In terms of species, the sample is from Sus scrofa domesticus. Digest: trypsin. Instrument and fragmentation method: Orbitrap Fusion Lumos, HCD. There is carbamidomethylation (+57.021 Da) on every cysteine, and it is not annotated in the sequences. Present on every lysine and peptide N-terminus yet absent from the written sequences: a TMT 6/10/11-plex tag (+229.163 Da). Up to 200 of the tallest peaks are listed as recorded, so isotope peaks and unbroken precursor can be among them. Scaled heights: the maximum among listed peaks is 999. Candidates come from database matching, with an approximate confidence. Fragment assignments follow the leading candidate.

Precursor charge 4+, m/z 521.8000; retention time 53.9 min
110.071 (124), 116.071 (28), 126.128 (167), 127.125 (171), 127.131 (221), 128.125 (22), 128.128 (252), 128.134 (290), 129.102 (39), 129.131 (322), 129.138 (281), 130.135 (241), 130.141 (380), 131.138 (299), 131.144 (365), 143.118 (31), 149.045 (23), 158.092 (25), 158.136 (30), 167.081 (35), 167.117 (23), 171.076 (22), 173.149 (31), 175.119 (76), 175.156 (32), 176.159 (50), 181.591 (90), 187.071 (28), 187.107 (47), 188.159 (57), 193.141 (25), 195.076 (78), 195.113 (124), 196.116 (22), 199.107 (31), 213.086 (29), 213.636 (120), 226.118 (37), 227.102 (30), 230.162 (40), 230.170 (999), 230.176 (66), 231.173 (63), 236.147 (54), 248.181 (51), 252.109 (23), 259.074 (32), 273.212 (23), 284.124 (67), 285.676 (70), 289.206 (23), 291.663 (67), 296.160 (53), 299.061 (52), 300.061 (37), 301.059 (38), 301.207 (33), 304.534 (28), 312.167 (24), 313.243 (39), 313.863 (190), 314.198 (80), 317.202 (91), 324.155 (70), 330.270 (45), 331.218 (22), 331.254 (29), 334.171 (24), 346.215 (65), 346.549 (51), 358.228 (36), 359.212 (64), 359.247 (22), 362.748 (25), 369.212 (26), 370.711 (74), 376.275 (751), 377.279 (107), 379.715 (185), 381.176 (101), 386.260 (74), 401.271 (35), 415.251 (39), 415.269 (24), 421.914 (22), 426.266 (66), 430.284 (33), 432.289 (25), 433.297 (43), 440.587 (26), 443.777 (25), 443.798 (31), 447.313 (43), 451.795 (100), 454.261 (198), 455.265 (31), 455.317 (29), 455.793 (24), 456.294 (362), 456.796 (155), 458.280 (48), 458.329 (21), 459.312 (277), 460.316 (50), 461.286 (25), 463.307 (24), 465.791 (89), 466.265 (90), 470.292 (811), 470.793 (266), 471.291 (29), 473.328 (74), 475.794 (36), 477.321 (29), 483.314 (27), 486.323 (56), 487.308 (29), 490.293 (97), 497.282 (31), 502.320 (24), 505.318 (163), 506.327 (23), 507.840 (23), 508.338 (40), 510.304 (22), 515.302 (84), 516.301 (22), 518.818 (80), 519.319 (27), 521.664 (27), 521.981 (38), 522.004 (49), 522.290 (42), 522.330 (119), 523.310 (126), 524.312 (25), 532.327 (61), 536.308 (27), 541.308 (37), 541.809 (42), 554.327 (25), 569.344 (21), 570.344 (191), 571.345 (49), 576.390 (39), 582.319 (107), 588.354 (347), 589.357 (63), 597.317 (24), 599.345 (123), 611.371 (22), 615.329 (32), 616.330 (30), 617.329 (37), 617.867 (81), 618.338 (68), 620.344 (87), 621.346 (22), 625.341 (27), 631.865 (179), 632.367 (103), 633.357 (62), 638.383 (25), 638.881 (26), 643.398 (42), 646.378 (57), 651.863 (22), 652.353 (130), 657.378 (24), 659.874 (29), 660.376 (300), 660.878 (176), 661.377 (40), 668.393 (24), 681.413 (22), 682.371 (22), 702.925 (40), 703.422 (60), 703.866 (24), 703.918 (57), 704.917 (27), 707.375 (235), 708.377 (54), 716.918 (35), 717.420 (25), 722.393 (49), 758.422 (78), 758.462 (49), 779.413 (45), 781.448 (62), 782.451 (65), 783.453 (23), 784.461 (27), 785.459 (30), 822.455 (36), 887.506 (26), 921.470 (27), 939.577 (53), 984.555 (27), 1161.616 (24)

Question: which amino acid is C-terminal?
The residue is lysine (K).

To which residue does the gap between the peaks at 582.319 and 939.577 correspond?
For a gap of 357.258, the match is lysine (K) with a TMT 6/10/11-plex tag, with residue mass 357.258.

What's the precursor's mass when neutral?
Neutral mass = 4 × (m/z − 1.00728) = 2083.171 Da.

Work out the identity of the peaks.
mz,ion
376.275,y1
652.353,y3
822.455,y5
317.202,b1
454.261,b2
582.319,b3
291.663,b3^2
939.577,b4
470.292,b4^2
313.863,b4^3
518.818,b5^2
346.215,b5^3
631.865,b7^2
660.376,b8^2
440.587,b8^3
716.918,b9^2
359.247,y1-17
459.312,y2-64
588.354,y3-64
758.462,y5-64
887.506,y6-64
984.555,y7-64
461.286,b4-18^2
510.304,b5-17^2
651.863,b8-17^2
289.206,a1
426.266,a2
554.327,a3
284.124,int(PEG)
324.155,int(PPE)
381.176,int(PPEG)
681.413,int(KPPE)
110.071,imm(H)
230.170,tag ion
126.128,reporter
127.125,reporter
127.131,reporter
128.125,reporter
128.128,reporter
128.134,reporter
129.131,reporter
129.138,reporter
130.135,reporter
130.141,reporter
131.138,reporter
131.144,reporter
231.173,tag ion 13C
314.198,b4^3 13C
346.549,b5^3 13C
377.279,y1 13C
455.265,b2 13C
460.316,y2-64 13C
470.793,b4^2 13C
471.291,b4^2 13C2
519.319,b5^2 13C
589.357,y3-64 13C
632.367,b7^2 13C
660.878,b8^2 13C
661.377,b8^2 13C2
717.420,b9^2 13C

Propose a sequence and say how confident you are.
#1 SHQKPPEGIEM(+15.99)K [confident, 98%]

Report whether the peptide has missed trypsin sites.
There are none.